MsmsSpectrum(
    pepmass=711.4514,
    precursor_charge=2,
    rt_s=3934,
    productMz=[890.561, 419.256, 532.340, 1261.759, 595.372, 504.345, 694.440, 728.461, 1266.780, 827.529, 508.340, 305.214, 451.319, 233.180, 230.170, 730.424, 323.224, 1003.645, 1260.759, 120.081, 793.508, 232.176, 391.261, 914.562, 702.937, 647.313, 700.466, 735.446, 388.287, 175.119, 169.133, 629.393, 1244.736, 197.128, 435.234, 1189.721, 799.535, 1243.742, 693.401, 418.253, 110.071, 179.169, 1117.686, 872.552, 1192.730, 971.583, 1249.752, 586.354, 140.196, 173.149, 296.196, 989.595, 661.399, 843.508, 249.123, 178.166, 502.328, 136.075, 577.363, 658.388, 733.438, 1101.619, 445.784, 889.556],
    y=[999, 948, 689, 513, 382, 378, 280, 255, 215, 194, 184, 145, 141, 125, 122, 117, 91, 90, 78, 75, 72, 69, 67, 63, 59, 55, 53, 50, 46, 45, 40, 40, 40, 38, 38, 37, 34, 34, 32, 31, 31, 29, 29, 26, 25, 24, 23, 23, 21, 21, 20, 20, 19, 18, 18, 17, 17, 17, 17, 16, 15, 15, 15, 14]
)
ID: (+304.21)-NIPVVSGK(+304.21)
Certainty: very strong, 99%
Runners-up: none close
Modifications: a TMTpro tag on the N-terminus and a TMTpro tag on K8
Formula: C52[13C]14H114N12[15N]4O17
Precursor error: -1.2 ppm
Share of listed intensity explained: 71%
Bond coverage: 7 of 7
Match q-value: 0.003
Protein: Fibrinogen beta chain (FGB, P02675)
Peptide ends: one end was not made by the enzyme
Order not shown by the fragments: none
Peak identities: [(451.319, "y_1"), (508.340, "y_2"), (595.372, "y_3"), (694.440, "y_4"), (793.508, "y_5"), (890.561, "y_6"), (445.784, "y_6++"), (1003.645, "y_7"), (502.328, "y_7++"), (419.256, "b_1"), (532.340, "b_2"), (629.393, "b_3"), (728.461, "b_4"), (827.529, "b_5"), (914.562, "b_6"), (971.583, "b_7"), (577.363, "y_3-H2O"), (872.552, "y_6-H2O"), (391.261, "a_1"), (504.345, "a_2"), (700.466, "a_4"), (799.535, "a_5"), (702.937, "precursor-NH3++"), (169.133, "internal-PV-CO"), (197.128, "internal-PV"), (296.196, "internal-PVV"), (305.214, "whole tag")]

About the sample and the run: Sampled organism(s): Homo sapiens. Proteins were digested with trypsin. Spectra from Orbitrap Exploris 480, fragmentation method HCD.